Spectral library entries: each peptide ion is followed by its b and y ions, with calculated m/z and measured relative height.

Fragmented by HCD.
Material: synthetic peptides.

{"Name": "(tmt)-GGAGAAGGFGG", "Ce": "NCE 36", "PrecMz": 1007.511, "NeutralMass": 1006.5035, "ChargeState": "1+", "msms": [[280.1292,500,"y3"],[287.1917,2800,"b1"],[344.2131,3899,"b2"],[394.1721,200,"y5"],[415.2502,4700,"b3"],[465.2092,200,"y6"],[472.2717,8301,"b4"],[543.3088,10000,"b5"],[614.3459,4500,"b6"],[671.3674,3000,"b7"],[728.3889,3201,"b8"],[875.4573,1000,"b9"],[932.4788,400,"b10"]]}

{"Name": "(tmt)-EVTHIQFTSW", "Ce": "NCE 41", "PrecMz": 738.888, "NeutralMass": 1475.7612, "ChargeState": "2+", "msms": [[205.0972,900,"y1"],[292.1292,700,"y2"],[359.2128,1500,"b1"],[405.2396,1100,"b5 2+"],[458.2812,2500,"b2"],[469.2689,1801,"b6 2+"],[542.8030,100,"b7 2+"],[559.3289,10000,"b3"],[696.3878,8101,"b4"],[809.4719,1400,"b5"],[937.5305,300,"b6"]]}

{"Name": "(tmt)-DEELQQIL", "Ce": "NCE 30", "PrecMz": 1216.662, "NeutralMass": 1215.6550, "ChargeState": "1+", "msms": [[345.1971,1300,"b1"],[474.2397,1400,"b2"],[603.2823,4199,"b3"],[716.3664,4700,"b4"],[844.4250,6699,"b5"],[972.4836,10000,"b6"],[1085.5676,7598,"b7"]]}

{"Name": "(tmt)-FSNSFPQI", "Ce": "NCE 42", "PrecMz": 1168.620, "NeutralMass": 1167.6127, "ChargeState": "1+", "msms": [[132.1019,100,"y1"],[260.1605,500,"y2"],[357.2133,800,"y3"],[377.2386,7700,"b1"],[464.2707,6001,"b2"],[578.3136,10000,"b3"],[665.3456,3999,"b4"],[812.4140,300,"b5"]]}

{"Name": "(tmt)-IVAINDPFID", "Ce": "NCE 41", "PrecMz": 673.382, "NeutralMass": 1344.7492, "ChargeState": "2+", "msms": [[247.1288,500,"y2"],[343.2543,2200,"b1"],[442.3227,2900,"b2"],[513.3598,6899,"b3"],[626.4438,3899,"b4"],[740.4868,1899,"b5"],[855.5137,10000,"b6"],[952.5665,300,"b7"],[1099.6349,300,"b8"]]}

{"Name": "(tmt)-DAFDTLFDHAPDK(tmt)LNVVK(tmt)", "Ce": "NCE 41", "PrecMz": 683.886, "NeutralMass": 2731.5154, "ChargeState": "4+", "msms": [[345.1971,1600,"b1"],[376.2757,3799,"y1"],[416.2343,2100,"b2"],[475.3441,2800,"y2"],[526.9959,100,"y10 3+"],[563.3027,2100,"b3"],[574.4125,1100,"y3"],[579.9023,4199,"y6 2+"],[637.4158,700,"y7 2+"],[646.3115,1200,"b9 2+"],[678.3297,8301,"b4"],[681.8300,300,"b10 2+"],[685.9422,10000,"y8 2+"],[688.4555,1600,"y4"],[721.4608,3101,"y9 2+"],[779.3773,5801,"b5"],[789.9902,700,"y10 2+"],[801.5396,800,"y5"],[847.5037,400,"y11 2+"],[892.4614,2800,"b6"],[921.0379,200,"y12 2+"],[1039.5298,800,"b7"],[1154.5568,4299,"b8"],[1158.7975,100,"y6"],[1370.8772,200,"y8"]]}

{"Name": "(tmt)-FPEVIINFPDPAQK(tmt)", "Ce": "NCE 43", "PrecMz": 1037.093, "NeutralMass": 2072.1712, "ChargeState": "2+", "msms": [[376.2757,3101,"y1"],[377.2386,6001,"b1"],[474.2914,400,"b2"],[504.3343,1899,"y2"],[516.2898,300,"y7 2+"],[603.3340,5200,"b3"],[672.4242,10000,"y4"],[702.4024,3999,"b4"],[815.4865,2300,"b5"],[884.5039,1200,"y6"],[928.5705,600,"b6"],[1031.5723,400,"y7"],[1042.6134,800,"b7"],[1145.6152,200,"y8"],[1401.7616,100,"b10"]]}

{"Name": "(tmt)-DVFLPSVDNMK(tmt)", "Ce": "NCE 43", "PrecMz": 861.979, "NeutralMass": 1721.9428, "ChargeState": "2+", "msms": [[345.1971,10000,"b1"],[376.2757,2400,"y1"],[444.2656,7402,"b2"],[507.3162,1200,"y2"],[591.3340,7202,"b3"],[621.3591,2200,"y3"],[704.4180,1899,"b4"],[736.3861,800,"y4"],[835.4545,300,"y5"],[888.5028,200,"b6"],[922.4865,300,"y6"],[1019.5393,1500,"y7"],[1102.5981,100,"b8"],[1132.6234,200,"y8"],[1279.6918,100,"y9"]]}

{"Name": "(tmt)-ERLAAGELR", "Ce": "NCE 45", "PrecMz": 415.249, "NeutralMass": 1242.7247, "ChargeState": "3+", "msms": [[175.1190,10000,"y1"],[258.1606,3101,"b2 2+"],[288.2030,8799,"y2"],[314.7026,200,"b3 2+"],[350.2212,800,"b4 2+"],[359.2128,3101,"b1"],[385.7397,600,"b5 2+"],[414.2505,2200,"b6 2+"],[417.2456,400,"y3"],[443.2669,500,"y8 2+"],[474.2671,2600,"y4"],[478.7718,1200,"b7 2+"],[515.3139,300,"b2"],[545.3042,3401,"y5"],[616.3413,3000,"y6"],[729.4254,1200,"y7"],[827.4937,300,"b6"]]}

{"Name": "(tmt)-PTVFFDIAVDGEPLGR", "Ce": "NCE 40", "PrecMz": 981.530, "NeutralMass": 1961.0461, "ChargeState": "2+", "msms": [[175.1190,2700,"y1"],[232.1404,800,"y2"],[327.2230,200,"b1"],[345.2245,300,"y3"],[428.2707,5098,"b2"],[442.2773,8101,"y4"],[527.3391,3301,"b3"],[571.3198,200,"y5"],[628.3413,10000,"y6"],[674.4075,1700,"b4"],[743.3682,400,"y7"],[821.4759,400,"b5"],[842.4366,200,"y8"],[913.4738,400,"y9"],[936.5028,2300,"b6"],[1026.5579,1200,"y10"],[1049.5869,400,"b7"],[1120.6240,300,"b8"],[1141.5848,200,"y11"],[1288.6532,100,"y12"]]}

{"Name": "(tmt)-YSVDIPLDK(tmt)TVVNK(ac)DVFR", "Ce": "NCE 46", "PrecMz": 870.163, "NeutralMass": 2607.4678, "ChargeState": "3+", "msms": [[175.1190,4299,"y1"],[322.1874,900,"y2"],[393.2336,3301,"b1"],[421.2558,4900,"y3"],[480.2656,3201,"b2"],[536.2827,500,"y4"],[579.3340,1100,"b3"],[694.3609,10000,"b4"],[706.3882,400,"y5"],[738.9404,400,"y10 2+"],[745.4370,200,"b9 2+"],[795.9608,300,"b10 2+"],[796.4539,200,"y11 2+"],[807.4450,1400,"b5"],[820.4312,500,"y6"],[845.4950,100,"b11 2+"],[901.5223,200,"y13 2+"],[904.4977,200,"b6"],[919.4996,500,"y7"],[1018.5680,300,"y8"],[1119.6157,300,"y9"],[1132.6088,300,"b8"]]}